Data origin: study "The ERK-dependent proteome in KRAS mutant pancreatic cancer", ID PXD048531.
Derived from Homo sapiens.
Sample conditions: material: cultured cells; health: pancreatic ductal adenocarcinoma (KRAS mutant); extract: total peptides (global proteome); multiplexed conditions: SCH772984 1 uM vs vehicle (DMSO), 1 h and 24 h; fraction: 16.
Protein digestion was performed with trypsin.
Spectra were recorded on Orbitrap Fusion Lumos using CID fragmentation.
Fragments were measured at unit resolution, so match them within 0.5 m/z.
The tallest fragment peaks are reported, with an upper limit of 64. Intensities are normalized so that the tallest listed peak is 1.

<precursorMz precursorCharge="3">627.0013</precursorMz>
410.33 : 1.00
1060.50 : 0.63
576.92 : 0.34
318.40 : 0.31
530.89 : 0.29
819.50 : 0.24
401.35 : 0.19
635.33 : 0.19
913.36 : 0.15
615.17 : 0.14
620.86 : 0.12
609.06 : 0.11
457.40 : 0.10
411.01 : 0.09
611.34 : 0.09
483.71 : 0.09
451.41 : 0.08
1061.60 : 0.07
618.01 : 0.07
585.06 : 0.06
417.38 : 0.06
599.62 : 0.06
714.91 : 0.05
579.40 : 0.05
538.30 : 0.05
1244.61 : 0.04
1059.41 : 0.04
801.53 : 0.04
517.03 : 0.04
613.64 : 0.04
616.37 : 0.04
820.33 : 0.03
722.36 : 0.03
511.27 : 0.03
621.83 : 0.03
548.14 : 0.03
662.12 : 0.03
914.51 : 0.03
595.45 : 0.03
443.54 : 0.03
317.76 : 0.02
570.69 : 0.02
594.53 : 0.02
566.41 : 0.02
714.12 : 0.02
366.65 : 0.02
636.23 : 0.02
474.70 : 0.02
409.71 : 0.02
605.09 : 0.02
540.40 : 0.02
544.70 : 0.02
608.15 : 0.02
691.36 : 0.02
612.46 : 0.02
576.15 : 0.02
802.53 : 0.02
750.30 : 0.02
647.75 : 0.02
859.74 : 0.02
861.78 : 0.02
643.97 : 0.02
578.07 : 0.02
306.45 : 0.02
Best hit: (tmtpro)-GIC(cam)DYFPSPSK(tmtpro) (99%)
Theoretical neutral mass: 1877.9843 Da
Matched intensity: 63%
Bonds covered: 5 of 10
Protein: Ankyrin repeat and LEM domain-containing protein 2 (ANKLE2, Q86XL3)
Taxon: Homo sapiens
Stretches of unproven order: G1-Y5, S8-P9
Fragment matches: {"y3++ or b3++": 318.40, "y5-H2O++": 401.35, "y5++": 410.33, "y1": 451.41, "b5++": 457.40, "y6++": 483.71, "b6++": 530.89, "y2": 538.30, "b7++": 579.40, "b3 or y3": 635.33, "b10++": 714.91, "y5": 819.50, "y5 iso1": 820.33, "b5": 913.36, "b5 iso1": 914.51, "b6": 1060.50, "b6 iso1": 1061.60}